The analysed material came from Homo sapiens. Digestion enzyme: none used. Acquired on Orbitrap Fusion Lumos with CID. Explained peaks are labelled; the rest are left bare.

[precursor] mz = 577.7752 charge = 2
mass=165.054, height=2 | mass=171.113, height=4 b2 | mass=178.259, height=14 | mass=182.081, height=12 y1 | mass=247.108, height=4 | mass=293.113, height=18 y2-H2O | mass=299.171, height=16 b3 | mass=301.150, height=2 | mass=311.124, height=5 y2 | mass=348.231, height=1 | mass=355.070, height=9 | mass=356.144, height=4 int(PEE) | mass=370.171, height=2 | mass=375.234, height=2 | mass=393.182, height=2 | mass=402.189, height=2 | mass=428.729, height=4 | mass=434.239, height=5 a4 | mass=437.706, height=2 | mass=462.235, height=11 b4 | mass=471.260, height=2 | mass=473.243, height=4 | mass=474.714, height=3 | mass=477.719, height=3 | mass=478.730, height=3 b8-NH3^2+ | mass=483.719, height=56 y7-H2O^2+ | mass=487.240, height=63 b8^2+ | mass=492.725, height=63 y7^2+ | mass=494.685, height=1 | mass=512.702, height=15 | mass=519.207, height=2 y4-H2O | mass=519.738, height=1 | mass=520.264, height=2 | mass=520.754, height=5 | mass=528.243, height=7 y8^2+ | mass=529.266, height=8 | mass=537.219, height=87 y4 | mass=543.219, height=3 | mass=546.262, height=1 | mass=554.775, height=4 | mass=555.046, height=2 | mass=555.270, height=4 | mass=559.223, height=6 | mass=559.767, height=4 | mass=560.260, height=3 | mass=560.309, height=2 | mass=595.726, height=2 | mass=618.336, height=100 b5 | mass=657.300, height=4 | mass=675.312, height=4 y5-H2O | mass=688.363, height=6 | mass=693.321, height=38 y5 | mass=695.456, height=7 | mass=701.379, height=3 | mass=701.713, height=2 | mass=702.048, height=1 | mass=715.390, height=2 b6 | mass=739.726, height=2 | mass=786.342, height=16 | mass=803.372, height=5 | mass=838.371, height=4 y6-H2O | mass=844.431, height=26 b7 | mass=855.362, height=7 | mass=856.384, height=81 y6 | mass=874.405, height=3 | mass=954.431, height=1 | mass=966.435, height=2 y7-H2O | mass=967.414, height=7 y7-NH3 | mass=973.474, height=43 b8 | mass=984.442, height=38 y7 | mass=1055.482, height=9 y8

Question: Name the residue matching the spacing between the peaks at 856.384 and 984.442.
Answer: The gap amounts to 128.058; the matching residue is glutamine (Q) at residue mass 128.059.

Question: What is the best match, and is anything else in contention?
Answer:
1. VAQYRPEEY (0.99)